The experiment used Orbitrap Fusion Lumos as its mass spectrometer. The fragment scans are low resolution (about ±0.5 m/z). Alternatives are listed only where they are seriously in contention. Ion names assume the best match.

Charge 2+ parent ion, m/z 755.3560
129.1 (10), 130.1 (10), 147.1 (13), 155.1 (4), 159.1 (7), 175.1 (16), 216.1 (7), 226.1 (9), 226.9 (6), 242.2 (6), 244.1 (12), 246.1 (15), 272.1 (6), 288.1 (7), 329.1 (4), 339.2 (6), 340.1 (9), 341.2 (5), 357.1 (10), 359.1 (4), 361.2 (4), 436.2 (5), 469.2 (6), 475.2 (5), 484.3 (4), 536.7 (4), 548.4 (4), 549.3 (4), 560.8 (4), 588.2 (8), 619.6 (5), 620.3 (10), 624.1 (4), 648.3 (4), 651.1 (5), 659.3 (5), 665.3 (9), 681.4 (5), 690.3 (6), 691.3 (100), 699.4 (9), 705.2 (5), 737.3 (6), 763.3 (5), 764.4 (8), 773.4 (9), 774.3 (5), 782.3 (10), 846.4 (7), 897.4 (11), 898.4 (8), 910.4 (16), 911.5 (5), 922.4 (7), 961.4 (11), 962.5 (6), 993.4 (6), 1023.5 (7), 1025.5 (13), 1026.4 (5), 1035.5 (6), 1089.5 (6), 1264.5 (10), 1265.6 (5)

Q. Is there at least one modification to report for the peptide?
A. Yes, it carries oxidation on M6 and oxidation on M9.

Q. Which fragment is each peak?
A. y(1) +R 175.1; y(2) +L 288.1; y(4) +M[Oxidation]I 548.4; y(6) +SQ 763.3; y(7) +M[Oxidation] 910.4; y(8) +D 1025.5; y(11)++ +DLQ 691.3; b(2) +QD 244.1; b(3) +L 357.1; y(5)-NH3 659.3; b(2)-H2O 226.1; b(3)-H2O 339.2; b(3)-NH3 340.1; a(2) 216.1; a(3) 329.1; y(7) 13C 911.5; y(8) 13C 1026.4

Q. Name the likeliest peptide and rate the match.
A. QDLQDM[Oxidation]SQM[Oxidation]ILR, probability 0.99